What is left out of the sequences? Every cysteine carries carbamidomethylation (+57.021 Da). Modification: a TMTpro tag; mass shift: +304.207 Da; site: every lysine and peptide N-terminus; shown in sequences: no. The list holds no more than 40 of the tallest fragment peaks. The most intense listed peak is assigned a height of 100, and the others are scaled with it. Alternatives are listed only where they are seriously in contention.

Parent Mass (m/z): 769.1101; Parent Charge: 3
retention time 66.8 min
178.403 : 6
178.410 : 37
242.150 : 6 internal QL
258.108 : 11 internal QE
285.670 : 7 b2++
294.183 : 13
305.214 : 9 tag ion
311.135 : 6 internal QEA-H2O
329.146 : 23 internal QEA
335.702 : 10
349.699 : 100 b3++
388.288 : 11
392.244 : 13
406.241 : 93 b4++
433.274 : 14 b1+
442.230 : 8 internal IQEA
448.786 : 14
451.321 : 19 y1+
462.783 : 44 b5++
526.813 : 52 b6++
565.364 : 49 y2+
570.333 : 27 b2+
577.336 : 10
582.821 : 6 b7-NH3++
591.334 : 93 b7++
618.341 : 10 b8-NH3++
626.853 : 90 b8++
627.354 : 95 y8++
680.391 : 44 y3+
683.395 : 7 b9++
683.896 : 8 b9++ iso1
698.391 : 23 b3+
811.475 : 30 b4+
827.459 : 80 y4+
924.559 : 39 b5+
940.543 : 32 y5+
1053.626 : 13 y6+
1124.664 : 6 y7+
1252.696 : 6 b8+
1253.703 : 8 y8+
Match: QHQLIQEALIFDNK, firm
Explained intensity: 90%
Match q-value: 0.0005
Specificity: one end was not made by the enzyme
Order taken from the database: none

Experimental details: The sample derives from Homo sapiens. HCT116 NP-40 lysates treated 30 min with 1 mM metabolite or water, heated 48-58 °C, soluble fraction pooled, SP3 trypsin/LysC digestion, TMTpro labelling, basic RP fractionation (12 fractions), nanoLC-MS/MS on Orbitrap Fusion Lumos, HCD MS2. Recorded for this sample: strain: HCT116; material: cell lysate; extract: soluble fraction after 48-58 °C heat gradient; multiplexed treatments: water control, O-acetyl-ADP-ribose, ADP-ribose, nicotinamide, NAD, AMP (1 mM each). Peptides were generated by digestion with trypsin. How were the spectra acquired? On Orbitrap Fusion Lumos, using HCD.